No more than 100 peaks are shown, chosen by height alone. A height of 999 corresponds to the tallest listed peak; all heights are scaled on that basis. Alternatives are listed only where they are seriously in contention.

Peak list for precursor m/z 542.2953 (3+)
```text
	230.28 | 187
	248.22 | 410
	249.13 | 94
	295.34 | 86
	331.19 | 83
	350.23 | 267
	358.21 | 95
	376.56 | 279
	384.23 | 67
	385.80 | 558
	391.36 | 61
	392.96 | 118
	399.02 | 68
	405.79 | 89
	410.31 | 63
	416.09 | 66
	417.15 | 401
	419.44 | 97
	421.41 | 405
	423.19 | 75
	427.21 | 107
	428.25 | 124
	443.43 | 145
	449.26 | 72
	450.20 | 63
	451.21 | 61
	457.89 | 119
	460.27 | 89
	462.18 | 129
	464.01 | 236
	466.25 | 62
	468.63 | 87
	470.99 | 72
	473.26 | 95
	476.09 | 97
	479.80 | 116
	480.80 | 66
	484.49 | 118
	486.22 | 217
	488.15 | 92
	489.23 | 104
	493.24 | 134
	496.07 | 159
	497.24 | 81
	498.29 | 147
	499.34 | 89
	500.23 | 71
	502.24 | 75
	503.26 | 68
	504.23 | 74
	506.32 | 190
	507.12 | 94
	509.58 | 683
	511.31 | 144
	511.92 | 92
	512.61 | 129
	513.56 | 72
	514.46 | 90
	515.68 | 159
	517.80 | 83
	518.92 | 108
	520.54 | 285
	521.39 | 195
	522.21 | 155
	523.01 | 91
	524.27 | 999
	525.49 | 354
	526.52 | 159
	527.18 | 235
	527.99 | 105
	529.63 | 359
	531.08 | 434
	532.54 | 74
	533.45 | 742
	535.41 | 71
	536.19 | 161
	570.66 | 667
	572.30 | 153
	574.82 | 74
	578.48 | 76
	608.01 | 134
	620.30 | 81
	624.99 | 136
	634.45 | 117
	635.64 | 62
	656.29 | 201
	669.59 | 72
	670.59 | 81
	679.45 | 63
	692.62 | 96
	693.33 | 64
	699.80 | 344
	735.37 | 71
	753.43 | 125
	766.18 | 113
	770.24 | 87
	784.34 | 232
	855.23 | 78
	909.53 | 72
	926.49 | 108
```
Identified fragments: y(3) +MAH at 358.21, y(4) +Q at 486.22, y(5) +K(+42.01) at 656.29, y(6) +Q at 784.34, y(6)^2 at 392.96, y(7)^2 +A at 428.25, y(8) +A at 926.49, y(8)^2 at 464.01, b(6)^2 at 421.41, b(8)^2 +QK(+42.01) at 570.66, b(9)^2 +Q at 634.45, b(10)^2 +M at 699.80, b(11)^2 +A at 735.37, b(5)-NH3 at 753.43
Rank 1: (+229.16)-DLIQAAQK(+42.01)QMAH
Assignment confidence: 99%
PTMs: a TMT 6/10/11-plex tag on the N-terminus and acetylation on K8; Elemental formula: C67[13C]4H118N19[15N]O21S; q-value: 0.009; Protein: Putative Polycomb group protein ASXL2 (ASXL2, Q76L83); Taxon: Homo sapiens; Peptide ends: one end was not made by the enzyme

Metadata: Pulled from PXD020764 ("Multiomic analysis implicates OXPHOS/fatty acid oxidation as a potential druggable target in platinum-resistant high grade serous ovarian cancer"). The origin of the sample is Homo sapiens. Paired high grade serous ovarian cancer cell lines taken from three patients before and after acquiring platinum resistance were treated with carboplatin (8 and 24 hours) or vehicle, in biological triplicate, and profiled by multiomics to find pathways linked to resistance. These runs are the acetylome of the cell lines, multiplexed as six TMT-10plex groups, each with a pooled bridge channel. Sample conditions: material: cells; health: high grade serous ovarian cancer; extract: acetyl-lysine peptide enrichment (acetylome); multiplexed conditions: cell line pairs (platinum-sensitive and resistant), carboplatin 8 h, 24 h or vehicle, plus bridge channel. Proteins were proteolysed with trypsin. Peptides were fragmented with CID and the spectra were recorded on Orbitrap Fusion. Expect fragment mass errors of up to 0.5 m/z.